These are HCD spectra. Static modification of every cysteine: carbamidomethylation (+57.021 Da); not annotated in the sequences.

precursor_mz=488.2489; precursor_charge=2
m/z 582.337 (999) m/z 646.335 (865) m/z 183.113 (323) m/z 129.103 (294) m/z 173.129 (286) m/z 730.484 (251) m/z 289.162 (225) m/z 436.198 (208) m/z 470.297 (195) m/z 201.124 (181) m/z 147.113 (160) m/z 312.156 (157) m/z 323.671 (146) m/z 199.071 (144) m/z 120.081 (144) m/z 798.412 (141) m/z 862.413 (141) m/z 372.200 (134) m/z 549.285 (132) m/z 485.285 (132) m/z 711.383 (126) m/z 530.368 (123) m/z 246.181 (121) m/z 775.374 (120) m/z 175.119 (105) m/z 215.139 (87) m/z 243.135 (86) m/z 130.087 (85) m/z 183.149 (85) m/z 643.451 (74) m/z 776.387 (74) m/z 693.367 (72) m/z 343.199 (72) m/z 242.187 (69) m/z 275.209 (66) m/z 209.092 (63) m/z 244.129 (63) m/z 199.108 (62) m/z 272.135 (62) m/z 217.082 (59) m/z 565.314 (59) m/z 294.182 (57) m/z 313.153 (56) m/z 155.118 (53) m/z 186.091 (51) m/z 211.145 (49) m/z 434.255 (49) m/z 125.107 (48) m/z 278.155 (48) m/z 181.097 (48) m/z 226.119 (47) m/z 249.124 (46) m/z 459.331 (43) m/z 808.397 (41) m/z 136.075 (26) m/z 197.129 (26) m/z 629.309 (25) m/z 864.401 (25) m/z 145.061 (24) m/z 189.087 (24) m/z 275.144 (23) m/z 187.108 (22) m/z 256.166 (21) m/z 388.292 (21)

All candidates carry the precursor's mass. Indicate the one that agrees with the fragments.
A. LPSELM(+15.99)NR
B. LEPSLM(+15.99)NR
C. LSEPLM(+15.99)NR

C: LSEPLM(+15.99)NR. b and y ion matches: 7 for A, 7 for B and 10 for C.

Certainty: 99%
Labelled peaks: y5-64 = 582.337; y5 = 646.335; b2-18 = 183.113; a2 = 173.129; y2 = 289.162; y3 = 436.198; b2 = 201.124; b3-18 = 312.156; y5^2 = 323.671; y7-64 = 798.412; y7 = 862.413; y3-64 = 372.200; y4 = 549.285; y4-64 = 485.285; y6-64 = 711.383; y6 = 775.374; y1 = 175.119; y2-17 = 272.135; y5-17 = 629.309; y4^2 = 275.144